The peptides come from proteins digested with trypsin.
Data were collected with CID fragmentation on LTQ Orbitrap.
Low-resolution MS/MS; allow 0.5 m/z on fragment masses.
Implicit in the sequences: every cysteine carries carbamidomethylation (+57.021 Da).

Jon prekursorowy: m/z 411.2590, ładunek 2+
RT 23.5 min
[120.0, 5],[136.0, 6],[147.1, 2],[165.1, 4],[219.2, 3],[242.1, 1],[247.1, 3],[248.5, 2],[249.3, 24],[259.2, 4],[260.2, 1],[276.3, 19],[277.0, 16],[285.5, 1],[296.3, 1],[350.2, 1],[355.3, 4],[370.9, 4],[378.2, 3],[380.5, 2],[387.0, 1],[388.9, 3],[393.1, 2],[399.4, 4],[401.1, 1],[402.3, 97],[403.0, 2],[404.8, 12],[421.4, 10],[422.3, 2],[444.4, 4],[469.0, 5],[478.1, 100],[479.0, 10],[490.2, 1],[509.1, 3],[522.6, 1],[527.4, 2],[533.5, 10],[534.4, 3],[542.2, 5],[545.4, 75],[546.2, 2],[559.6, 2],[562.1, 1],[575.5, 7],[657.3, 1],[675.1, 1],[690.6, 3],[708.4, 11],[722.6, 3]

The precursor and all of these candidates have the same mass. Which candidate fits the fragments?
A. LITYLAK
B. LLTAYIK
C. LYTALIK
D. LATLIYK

The answer is C. Matched b and y ions per candidate: 3 for A, 6 for B, 9 for C and 4 for D.

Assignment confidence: 98%
Interpreted peaks:
- 402.3: prec-H2O++
- 545.4: y5
- 249.3: a2
- 277.0: b2
- 708.4: y6
- 136.0: immonium Y
- 444.4: y4
- 259.2: b2-H2O
- 378.2: b3
- 546.2: y5 isotope